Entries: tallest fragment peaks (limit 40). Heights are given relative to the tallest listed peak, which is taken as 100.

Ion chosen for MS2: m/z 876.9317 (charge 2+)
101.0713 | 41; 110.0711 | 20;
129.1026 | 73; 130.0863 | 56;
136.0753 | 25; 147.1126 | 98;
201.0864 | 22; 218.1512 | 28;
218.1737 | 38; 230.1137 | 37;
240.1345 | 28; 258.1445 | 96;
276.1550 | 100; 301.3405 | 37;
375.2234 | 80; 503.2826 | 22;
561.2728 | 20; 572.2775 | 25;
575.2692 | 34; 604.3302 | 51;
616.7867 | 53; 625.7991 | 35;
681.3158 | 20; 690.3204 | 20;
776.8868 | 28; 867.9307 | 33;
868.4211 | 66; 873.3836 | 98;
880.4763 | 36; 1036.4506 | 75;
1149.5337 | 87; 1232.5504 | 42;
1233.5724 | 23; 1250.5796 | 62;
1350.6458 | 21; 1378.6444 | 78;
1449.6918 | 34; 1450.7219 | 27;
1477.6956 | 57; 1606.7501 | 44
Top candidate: AENTRWDYLTQVEK
Estimated confidence: 99%
Also possible: none in contention
Modified residues: none
Chemical formula: C77H117N21O26
Monoisotopic mass: 1751.8479 Da
Matched intensity: 83%
Cleavages seen: 9 of 13
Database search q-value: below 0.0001
Source protein: Calcyclin-binding protein (Cacybp, Q9CXW3)
Organism: Mus musculus
Order not fixed by the main ion series: A1-E2, N3-R5, W6-D7
Peak annotations: y1 = 147.11, y2 = 276.16, y3 = 375.22, y4 = 503.28, y5 = 604.33, y7 = 880.48, y12++ = 776.89, b2 = 201.09, b5 = 572.28, b7 = 873.38, b8 = 1036.45, b9 = 1149.53, b9++ = 575.27, b10 = 1250.58, b10++ = 625.80, b11 = 1378.64, b12 = 1477.70, b13 = 1606.75, y1-H2O = 129.10, y1-NH3 = 130.09, y2-H2O = 258.14, b10-H2O++ = 616.79, b11-NH3++ = 681.32, a11 = 1350.65, parent-H2O++ = 867.93, parent-NH3++ = 868.42, internal-TQ = 230.11, immonium Q = 101.07, immonium Y = 136.08

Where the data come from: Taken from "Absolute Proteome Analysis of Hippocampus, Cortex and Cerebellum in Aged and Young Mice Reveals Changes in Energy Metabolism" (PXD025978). Sample origin: Mus musculus. Label-free total protein approach proteomics comparing young (1 month) and aged (22 month) mouse brains. Hippocampus, frontal cortex and cerebellum from five animals per age group were analysed to assess age-related changes in energy metabolism and neurotransmission proteins. Proteins were digested with trypsin. MS instrument: Q Exactive HF | fragmentation: HCD.